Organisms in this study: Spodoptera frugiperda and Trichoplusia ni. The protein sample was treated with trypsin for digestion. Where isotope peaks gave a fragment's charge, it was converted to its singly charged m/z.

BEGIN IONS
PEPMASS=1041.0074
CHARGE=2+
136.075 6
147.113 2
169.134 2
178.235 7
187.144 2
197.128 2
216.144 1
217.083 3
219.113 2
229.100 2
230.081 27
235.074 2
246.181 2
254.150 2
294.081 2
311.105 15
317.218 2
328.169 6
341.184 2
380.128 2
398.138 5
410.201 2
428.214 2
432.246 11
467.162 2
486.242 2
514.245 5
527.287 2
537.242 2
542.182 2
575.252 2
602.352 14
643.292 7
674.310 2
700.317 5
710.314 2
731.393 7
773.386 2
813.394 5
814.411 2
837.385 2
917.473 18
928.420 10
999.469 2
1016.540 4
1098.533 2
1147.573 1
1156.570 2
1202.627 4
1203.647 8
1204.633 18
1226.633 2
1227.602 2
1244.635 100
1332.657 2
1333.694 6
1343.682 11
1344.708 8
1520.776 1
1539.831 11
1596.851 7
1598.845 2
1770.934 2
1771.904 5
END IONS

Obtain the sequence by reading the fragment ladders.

The 2+ precursor at m/z 1041.0074 corresponds to a neutral mass of 2080.000 Da.

y ladder, starting at 19.018 for water plus a proton, read from the C-terminus:
y1 147.113: +128.095 = K
y2 246.181: +99.068 = V
y3 317.218: +71.037 = A
y4 432.246: +115.028 = maybe D
y6 602.352: +170.106 = a gap that fits A + V, or G + L/I (order open)
y7 731.393: +129.041 = E
y8 917.473: +186.080 = W
y9 1016.540: +99.067 = V
y10 1147.573: +131.033 = M
y11 1244.635: +97.062 = P
y? 1539.831: +295.196 = a gap, not read here
y? 1596.851: +57.020 = G
y? 1770.934: +174.083 = maybe S + S
Whole peptide (MH+) minus the last y ion: 310.07 = a gap, not read here

With a proton (1.007) as the starting point, the b ladder from the N-terminus reads:
b2 311.105: +310.098 = a gap that fits M(+15.99) + Y (order open)
b3 398.138: +87.033 = S
b? 837.385: +439.247 = a gap, not read here

Given the precursor mass, the b ion at 398.138 and the y ion at 1596.851 break bonds that are 87.03 apart: S

That gives [310.098]SSG[295.196]PMVWE[170.106][115.028]AVK; these steps do not settle the rest.

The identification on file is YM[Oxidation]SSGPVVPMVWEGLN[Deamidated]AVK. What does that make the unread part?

- YM[Oxidation]: calculated 310.099, observed 310.098
- PVV: calculated 295.190, observed 295.196
- GL: calculated 170.106, observed 170.106
- N[Deamidated]: calculated 115.027, observed 115.028
Total: 2080.001 Da calculated, 2080.000 Da from the precursor.

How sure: firm, 99%
Peak assignments: 136.075 is Y immonium; 147.113 is y1; 169.134 is int. PV-CO; 197.128 is int. PV; 229.100 is int. PM; 235.074 is int. M[Oxidation]S; 246.181 is y2; 254.150 is int. GPV; 311.105 is b2; 317.218 is y3; 328.169 is int. VPM; 341.184 is int. SGPV; 380.128 is b3-H2O; 398.138 is b3; 432.246 is y4; 467.162 is b4-H2O; 514.245 is int. PMVW; 602.352 is y6; 643.292 is int. PMVWE; 700.317 is int. PMVWEG; 731.393 is y7; 773.386 is b8-CH4SO; 837.385 is b8; 917.473 is y8; 1016.540 is y9; 1147.573 is y10; 1226.633 is y11-H2O; 1227.602 is y11-NH3; 1244.635 is y11; 1539.831 is y14; 1596.851 is y15; 1770.934 is y17